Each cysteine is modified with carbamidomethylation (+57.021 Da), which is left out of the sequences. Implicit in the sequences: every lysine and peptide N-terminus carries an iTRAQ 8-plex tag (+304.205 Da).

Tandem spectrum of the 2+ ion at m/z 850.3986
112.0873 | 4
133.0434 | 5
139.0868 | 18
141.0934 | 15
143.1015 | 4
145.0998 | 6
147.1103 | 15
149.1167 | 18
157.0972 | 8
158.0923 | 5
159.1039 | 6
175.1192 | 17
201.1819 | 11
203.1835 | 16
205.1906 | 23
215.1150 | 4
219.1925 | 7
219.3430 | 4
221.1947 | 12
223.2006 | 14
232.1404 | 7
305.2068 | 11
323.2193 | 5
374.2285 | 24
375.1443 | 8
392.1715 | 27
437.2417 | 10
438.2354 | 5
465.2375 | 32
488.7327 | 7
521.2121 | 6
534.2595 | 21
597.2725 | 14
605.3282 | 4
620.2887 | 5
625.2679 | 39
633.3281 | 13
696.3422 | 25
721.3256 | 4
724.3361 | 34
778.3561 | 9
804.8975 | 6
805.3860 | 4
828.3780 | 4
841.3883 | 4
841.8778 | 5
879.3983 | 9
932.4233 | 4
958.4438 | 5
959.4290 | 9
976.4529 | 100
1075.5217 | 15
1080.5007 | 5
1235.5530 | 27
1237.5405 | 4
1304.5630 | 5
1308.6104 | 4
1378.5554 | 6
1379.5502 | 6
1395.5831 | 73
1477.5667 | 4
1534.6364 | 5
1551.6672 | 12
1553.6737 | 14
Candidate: CCVPTGTVECGR 0.99
Elemental formula: C60[13C]7H114N21[15N]O23S3
Theoretical neutral mass: 1698.7795 Da
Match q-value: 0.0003
Source protein: Uncharacterized protein (C7M84_008171, A0A3R7MZJ7)
Species: Penaeus vannamei
Assigned peaks:
112.0873 | 4 (imm. R-NH3)
133.0434 | 5 (imm. C(cam))
139.0868 | 18 (unknown)
141.0934 | 15 (unknown)
143.1015 | 4 (unknown)
145.0998 | 6 (unknown)
147.1103 | 15 (unknown)
149.1167 | 18 (unknown)
157.0972 | 8 (unknown)
158.0923 | 5 (y1-NH3)
159.1039 | 6 (unknown)
175.1192 | 17 (y1)
201.1819 | 11 (unknown)
203.1835 | 16 (unknown)
205.1906 | 23 (unknown)
215.1150 | 4 (y2-NH3)
219.1925 | 7 (unknown)
219.3430 | 4 (unknown)
221.1947 | 12 (unknown)
223.2006 | 14 (unknown)
232.1404 | 7 (y2)
305.2068 | 11 (unknown)
323.2193 | 5 (unknown)
374.2285 | 24 (unknown)
375.1443 | 8 (y3-NH3)
392.1715 | 27 (y3)
437.2417 | 10 (a1)
438.2354 | 5 (unknown)
465.2375 | 32 (b1)
488.7327 | 7 (y9^2+)
521.2121 | 6 (y4)
534.2595 | 21 (unknown)
597.2725 | 14 (a2)
605.3282 | 4 (unknown)
620.2887 | 5 (y5)
625.2679 | 39 (b2)
633.3281 | 13 (unknown)
696.3422 | 25 (a3)
721.3256 | 4 (y6)
724.3361 | 34 (b3)
778.3561 | 9 (y7)
804.8975 | 6 (unknown)
805.3860 | 4 (unknown)
828.3780 | 4 (unknown)
841.3883 | 4 (precursor-H2O^2+)
841.8778 | 5 (precursor-NH3^2+)
879.3983 | 9 (y8)
932.4233 | 4 (unknown)
958.4438 | 5 (y9-H2O)
959.4290 | 9 (y9-NH3)
976.4529 | 100 (y9)
1075.5217 | 15 (y10)
1080.5007 | 5 (b7)
1235.5530 | 27 (y11)
1237.5405 | 4 (unknown)
1304.5630 | 5 (unknown)
1308.6104 | 4 (b9)
1378.5554 | 6 (unknown)
1379.5502 | 6 (unknown)
1395.5831 | 73 (unknown)
1477.5667 | 4 (unknown)
1534.6364 | 5 (unknown)
1551.6672 | 12 (unknown)
1553.6737 | 14 (unknown)

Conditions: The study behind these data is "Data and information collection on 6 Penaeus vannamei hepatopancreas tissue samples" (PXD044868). The specimen is from Penaeus vannamei. Proteins were digested with trypsin. What were the spectra measured on? Q Exactive HF.